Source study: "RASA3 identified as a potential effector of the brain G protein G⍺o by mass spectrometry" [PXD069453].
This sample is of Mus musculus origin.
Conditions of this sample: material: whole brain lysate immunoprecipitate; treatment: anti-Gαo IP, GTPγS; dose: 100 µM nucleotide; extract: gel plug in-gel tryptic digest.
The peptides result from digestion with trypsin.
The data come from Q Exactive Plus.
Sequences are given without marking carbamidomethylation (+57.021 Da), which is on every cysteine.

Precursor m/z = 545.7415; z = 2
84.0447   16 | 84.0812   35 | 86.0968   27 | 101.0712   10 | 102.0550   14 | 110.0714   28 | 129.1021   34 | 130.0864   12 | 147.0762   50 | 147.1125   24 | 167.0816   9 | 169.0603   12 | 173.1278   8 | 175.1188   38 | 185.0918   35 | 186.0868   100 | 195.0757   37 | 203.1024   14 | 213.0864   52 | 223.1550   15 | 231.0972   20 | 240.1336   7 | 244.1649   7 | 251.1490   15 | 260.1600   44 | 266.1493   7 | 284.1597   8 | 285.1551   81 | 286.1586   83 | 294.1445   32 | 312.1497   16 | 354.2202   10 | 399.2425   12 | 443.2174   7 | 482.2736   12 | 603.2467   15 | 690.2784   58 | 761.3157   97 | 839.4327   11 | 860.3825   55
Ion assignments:
y1 +R 175.12
y3 +MH 443.22
y4 +C 603.25
y5 +S 690.28
y6 +A 761.32
y7 +V 860.38
b2 +(+42.01)-ST 231.10
b2-H2O 213.09
a1 102.06
a2 203.10
immonium H 110.07
Possible identities:
1) (+42.01)-STVASCMHR	moderate